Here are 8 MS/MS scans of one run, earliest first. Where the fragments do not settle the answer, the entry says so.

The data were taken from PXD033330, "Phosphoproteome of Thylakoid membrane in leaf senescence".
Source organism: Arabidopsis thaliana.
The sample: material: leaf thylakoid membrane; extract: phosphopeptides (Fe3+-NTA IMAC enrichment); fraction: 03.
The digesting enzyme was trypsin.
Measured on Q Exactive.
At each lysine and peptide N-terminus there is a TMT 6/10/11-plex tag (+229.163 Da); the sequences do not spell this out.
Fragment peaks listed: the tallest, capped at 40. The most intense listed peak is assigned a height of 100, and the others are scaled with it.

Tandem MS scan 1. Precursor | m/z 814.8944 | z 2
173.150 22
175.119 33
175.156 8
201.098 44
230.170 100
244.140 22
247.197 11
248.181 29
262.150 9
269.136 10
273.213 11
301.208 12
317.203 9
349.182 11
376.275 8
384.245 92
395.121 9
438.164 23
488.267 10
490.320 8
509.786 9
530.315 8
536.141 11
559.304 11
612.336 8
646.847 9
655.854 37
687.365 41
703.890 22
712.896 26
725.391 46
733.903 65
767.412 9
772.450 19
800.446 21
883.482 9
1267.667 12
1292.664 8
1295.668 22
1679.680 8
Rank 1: SGGGAQLM[Oxidation]PS[Phospho]RSR - 55%; SGGGAQLM[Oxidation]PSRS[Phospho]R - 40%
Precursor neutral mass: 1627.774 Da
Peak assignments for the first candidate:
175.119 y1
230.170 tag ion
244.140 y2-H2O
262.150 y2
317.203 b1
488.267 b4
559.304 b5
687.365 b6
772.450 a7
800.446 b7
883.482 b8-CH4SO

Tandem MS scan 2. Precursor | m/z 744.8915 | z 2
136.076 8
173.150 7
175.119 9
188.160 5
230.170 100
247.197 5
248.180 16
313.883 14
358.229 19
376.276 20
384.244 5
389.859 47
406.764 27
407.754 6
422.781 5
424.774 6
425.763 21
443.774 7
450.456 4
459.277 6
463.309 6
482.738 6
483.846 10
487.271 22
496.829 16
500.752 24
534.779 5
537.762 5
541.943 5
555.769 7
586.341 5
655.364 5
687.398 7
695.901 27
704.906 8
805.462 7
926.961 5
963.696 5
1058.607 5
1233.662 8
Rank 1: QEVS[Phospho]TATSK - 65%; QEVST[Phospho]ATSK - 20%; QEVSTAT[Phospho]SK - 10%
Precursor neutral mass: 1487.768 Da
Peak assignments for the first candidate:
230.170 tag ion
358.229 b1
376.276 y1
459.277 a2
463.309 y2
487.271 b2
586.341 b3
655.364 b4-H3PO4
695.901 prec-H3PO4(2+)
805.462 y6-H3PO4

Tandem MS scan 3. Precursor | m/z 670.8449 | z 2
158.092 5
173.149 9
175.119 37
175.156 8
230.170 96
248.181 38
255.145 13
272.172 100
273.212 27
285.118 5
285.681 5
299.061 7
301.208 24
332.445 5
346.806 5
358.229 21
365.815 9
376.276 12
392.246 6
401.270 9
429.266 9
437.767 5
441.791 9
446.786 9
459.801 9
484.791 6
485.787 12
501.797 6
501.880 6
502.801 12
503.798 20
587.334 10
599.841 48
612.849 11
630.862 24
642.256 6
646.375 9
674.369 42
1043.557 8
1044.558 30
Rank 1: AGATGSITT[Phospho]PR - 85%; AGATGSIT[Phospho]TPR - 10%
Precursor neutral mass: 1339.675 Da
Peak assignments for the first candidate:
158.092 y1-NH3
175.119 y1
230.170 tag ion
255.145 y2-NH3
272.172 y2
273.212 a1
301.208 b1
358.229 b2
401.270 a3
429.266 b3
587.334 b5
646.375 a6
674.369 b6

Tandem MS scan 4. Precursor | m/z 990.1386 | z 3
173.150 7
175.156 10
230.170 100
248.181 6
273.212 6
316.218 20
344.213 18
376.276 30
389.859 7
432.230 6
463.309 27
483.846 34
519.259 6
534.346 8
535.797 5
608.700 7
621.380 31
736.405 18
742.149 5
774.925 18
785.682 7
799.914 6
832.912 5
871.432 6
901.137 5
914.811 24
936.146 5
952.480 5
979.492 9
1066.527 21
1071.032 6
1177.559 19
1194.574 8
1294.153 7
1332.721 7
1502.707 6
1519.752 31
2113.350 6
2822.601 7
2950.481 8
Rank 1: NM[Oxidation]GSM[Oxidation]EKT[Phospho]PLDQSNEDSASK - 80%; NM[Oxidation]GS[Phospho]M[Oxidation]EKTPLDQSNEDSASK - 20%
Precursor neutral mass: 2967.394 Da
Peak assignments for the first candidate:
230.170 tag ion
316.218 a1
344.213 b1
376.276 y1
463.309 y2
534.346 y3
621.380 y4
736.405 y5
979.492 y7
1066.527 y8
1177.559 y9-NH3
1194.574 y9
1502.707 y12-NH3
1519.752 y12

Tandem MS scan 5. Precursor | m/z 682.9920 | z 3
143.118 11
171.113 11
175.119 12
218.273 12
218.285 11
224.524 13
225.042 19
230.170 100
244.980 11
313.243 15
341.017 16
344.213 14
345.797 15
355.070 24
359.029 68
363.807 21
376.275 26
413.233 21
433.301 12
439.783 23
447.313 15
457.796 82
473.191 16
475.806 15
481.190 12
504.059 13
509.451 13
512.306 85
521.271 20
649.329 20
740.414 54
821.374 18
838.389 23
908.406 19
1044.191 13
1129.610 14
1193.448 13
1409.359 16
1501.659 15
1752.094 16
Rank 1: NS[Phospho]VLDLTSSGDQTSASR - 99%
Precursor neutral mass: 2045.954 Da
Peak assignments:
175.119 y1
230.170 tag ion
344.213 b1
413.233 b2-H3PO4
512.306 b3-H3PO4
521.271 y5
649.329 y6
740.414 b5-H3PO4
821.374 y8
838.389 b5
908.406 y9

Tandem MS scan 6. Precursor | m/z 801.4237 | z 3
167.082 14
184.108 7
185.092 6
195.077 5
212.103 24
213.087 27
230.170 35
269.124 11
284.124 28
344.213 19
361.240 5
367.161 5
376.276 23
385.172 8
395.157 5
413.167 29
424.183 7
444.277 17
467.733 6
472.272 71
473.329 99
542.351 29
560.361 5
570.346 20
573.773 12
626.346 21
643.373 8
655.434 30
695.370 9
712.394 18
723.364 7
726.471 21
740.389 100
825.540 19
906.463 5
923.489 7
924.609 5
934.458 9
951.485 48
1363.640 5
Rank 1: NLPGMPDPDAEVIALS[Phospho]PK - 90%
Precursor neutral mass: 2401.249 Da
Peak assignments:
230.170 tag ion
284.124 internal PDA
344.213 b1
376.276 y1
413.167 internal PDAE
473.329 y2
542.351 y3-H3PO4
655.434 y4-H3PO4
726.471 y5-H3PO4

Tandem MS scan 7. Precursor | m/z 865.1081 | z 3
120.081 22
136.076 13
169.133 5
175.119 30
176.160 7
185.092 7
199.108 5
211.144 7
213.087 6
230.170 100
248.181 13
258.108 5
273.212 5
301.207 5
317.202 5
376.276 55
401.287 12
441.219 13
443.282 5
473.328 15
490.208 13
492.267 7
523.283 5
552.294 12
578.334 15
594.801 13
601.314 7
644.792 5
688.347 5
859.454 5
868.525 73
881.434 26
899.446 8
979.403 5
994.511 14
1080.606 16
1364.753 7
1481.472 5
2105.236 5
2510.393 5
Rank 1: SHS[Phospho]VSGDLHGVQPDPIAADILR - 70%; SHSVS[Phospho]GDLHGVQPDPIAADILR - 15%
Precursor neutral mass: 2592.302 Da
Peak assignments for the first candidate:
175.119 y1
230.170 tag ion
258.108 internal AAD
317.202 b1
401.287 y3
441.219 b7-H3PO4(2+)
490.208 b7(2+)
523.283 b3-H3PO4
594.801 b10-H3PO4(2+)
868.525 y8
881.434 b7-H3PO4
979.403 b7
994.511 b8-H3PO4
1080.606 y10
1364.753 y13

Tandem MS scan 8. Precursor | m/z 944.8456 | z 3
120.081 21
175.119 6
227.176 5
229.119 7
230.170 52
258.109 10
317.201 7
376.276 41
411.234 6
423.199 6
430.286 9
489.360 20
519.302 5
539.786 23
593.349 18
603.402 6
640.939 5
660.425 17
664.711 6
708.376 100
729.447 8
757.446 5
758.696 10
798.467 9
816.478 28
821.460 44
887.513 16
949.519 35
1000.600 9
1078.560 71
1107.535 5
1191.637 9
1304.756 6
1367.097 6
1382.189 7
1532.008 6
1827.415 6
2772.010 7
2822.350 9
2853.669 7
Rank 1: SLYDLQELLDTTIIASS[Phospho]GNLK - 80%; SLYDLQELLDTTIIAS[Phospho]SGNLK - 20%
Precursor neutral mass: 2831.515 Da
Peak assignments for the first candidate:
227.176 internal LL
229.119 internal DL
230.170 tag ion
258.109 internal QE
317.201 b1
376.276 y1
430.286 b2
489.360 y2
593.349 b3
603.402 y3
660.425 y4
708.376 b4
729.447 y5-H3PO4
816.478 y6-H3PO4
821.460 b5
887.513 y7-H3PO4
949.519 b6
1000.600 y8-H3PO4
1078.560 b7
1191.637 b8